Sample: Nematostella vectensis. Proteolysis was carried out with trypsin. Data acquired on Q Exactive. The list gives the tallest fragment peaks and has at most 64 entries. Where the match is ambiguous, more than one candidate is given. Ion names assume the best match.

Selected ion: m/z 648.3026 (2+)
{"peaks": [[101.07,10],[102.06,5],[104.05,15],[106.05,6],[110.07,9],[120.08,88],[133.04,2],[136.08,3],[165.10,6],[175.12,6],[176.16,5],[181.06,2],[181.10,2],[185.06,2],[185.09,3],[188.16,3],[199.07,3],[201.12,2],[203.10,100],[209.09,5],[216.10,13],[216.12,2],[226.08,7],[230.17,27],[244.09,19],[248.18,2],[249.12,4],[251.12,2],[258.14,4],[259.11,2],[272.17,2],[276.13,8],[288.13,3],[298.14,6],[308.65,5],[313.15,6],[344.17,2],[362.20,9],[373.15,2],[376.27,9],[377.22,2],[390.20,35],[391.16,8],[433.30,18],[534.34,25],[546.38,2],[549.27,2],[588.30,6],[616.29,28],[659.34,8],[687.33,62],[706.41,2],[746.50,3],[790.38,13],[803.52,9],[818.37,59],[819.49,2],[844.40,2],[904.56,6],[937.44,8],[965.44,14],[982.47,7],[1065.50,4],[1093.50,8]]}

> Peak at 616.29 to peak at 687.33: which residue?
A gap of 71.04 fits alanine (A), residue mass 71.04.

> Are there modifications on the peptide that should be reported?
Yes: a TMT 6/10/11-plex tag on the N-terminus and carbamidomethylation on C1.

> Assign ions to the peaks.
  106.05 y1
  203.10 y2
  390.20 b1
  616.29 b3
  687.33 b4
  818.37 b5
  965.44 b6
  1093.50 b7
  185.09 y2-H2O
  313.15 y3-H2O
  362.20 a1
  588.30 a3
  659.34 a4
  790.38 a5
  937.44 a6
  1065.50 a7
  276.13 internal FQ
  298.14 internal PEA
  101.07 Q immonium
  102.06 E immonium
  104.05 M immonium
  120.08 F immonium
  133.04 C(cam) immonium
  230.17 tag ion

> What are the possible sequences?
- [+229.1629]-C[+57.0215]PEAMFQPS, 0.99